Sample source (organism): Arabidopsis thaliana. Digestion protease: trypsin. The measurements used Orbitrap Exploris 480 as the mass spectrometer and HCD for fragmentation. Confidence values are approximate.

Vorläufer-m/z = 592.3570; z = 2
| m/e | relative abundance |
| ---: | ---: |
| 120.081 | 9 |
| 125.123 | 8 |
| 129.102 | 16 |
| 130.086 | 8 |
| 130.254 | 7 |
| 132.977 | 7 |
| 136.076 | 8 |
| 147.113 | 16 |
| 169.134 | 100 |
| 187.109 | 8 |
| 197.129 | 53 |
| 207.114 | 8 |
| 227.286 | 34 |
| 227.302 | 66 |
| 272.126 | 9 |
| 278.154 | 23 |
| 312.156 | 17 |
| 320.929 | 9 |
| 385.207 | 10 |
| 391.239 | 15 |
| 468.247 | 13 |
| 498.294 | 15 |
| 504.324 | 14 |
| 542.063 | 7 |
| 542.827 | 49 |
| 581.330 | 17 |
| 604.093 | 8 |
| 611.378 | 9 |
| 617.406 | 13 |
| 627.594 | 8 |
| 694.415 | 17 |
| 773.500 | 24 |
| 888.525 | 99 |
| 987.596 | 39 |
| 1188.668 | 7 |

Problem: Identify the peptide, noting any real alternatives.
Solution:
* VPVDGVILLMK 99%

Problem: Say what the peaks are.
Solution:
- 147.113: y1 +K
- 278.154: y2 +M
- 391.239: y3 +L
- 504.324: y4 +L
- 617.406: y5 +I
- 773.500: y7 +GV
- 888.525: y8 +D
- 987.596: y9 +V
- 542.827: y10²⁺ +P
- 197.129: b2 +VP
- 468.247: b5 +VDG
- 129.102: y1-H2O
- 130.086: y1-NH3
- 169.134: a2
- 272.126: int(VDG)
- 312.156: int(PVD)
- 385.207: int(DGVI)
- 581.330: int(PVDGVI)

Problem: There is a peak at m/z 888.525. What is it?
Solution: The peak at m/z 888.525 is y8: the last 8 residues (DGVILLMK), charge 1+.